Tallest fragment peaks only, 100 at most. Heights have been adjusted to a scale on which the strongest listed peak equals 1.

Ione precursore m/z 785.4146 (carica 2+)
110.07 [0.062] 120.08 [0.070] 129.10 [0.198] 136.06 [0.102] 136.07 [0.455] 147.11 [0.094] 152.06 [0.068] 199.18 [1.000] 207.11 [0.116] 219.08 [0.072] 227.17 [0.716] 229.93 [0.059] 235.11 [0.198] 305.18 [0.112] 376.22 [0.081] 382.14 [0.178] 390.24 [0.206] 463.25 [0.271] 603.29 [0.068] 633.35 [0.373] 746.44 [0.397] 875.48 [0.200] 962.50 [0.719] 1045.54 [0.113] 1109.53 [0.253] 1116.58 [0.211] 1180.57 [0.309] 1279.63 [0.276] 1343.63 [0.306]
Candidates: {"IIYAM(+15.99)SELGLSASAK": "99%"}
Chemical formula: C69H116N16O23S; Bonds covered: 11 of 14; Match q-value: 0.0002
Annotated peaks:
199.18	a(2)
962.50	y(10)
227.17	b(2)
136.07	Imm-Y
746.44	y(8)
633.35	y(7)
1180.57	y(12)
1343.63	y(13)
463.25	y(5)
1109.53	y(11)
1116.58	y(12)-CH4SO
390.24	b(3)
875.48	y(9)
129.10	y(1)-H2O
235.11	internal-YA
382.14	internal-YAM(+15.99)
207.11	internal-YA-CO
1045.54	y(11)-CH4SO
305.18	y(3)
147.11	y(1)
376.22	y(4)
219.08	internal-AM(+15.99)

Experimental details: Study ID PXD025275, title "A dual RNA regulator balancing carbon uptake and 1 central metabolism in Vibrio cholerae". This sample is of Vibrio cholerae O1 biovar El Tor str. N16961 origin. Co-immunoprecipitation proteomics to identify proteins binding the small protein VcdP in Vibrio cholerae. Wild-type cells carrying an empty vector control or a SPA-tagged VcdP over-expression plasmid were pulled down with anti-FLAG antibody, in three replicates each. Sample conditions: material: cell lysate immunoprecipitate; genotype: wild type with SPA-tagged vcdP over-expression plasmid; treatment: anti-FLAG pull-down; medium: LB; time: mid-log phase. Protease: trypsin. Run on Q Exactive Plus, fragmented with HCD.